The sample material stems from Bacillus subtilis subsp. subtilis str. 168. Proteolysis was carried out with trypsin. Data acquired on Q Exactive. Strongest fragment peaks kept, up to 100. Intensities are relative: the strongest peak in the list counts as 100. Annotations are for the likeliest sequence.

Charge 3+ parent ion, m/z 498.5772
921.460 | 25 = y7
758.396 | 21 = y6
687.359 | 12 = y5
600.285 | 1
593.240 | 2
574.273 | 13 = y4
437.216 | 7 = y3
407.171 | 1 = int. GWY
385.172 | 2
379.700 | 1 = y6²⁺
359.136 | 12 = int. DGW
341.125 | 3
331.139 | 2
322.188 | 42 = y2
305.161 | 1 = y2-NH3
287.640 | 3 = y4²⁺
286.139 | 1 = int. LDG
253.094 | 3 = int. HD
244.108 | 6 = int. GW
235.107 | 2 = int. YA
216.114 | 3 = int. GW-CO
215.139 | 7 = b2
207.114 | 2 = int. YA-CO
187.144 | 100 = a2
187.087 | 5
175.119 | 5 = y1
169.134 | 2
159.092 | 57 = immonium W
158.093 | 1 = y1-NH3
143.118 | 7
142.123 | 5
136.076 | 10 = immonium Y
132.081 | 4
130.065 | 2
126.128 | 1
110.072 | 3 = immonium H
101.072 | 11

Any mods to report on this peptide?
No, nothing to report.

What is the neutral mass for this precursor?
1492.710 Da, which is the difference m/z − 1.00728 multiplied by 3.

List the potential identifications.
- TLDGWYALHDFR (99%)

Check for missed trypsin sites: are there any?
The peptide contains none.

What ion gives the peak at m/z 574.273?
m/z 574.273 = y4; the last 4 residues (HDFR), charge 1+.

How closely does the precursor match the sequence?
Against the calculated m/z of 498.5772, the error is -0.1 ppm.

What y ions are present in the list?
y1, y2, y3, y4, y5, y6 and y7.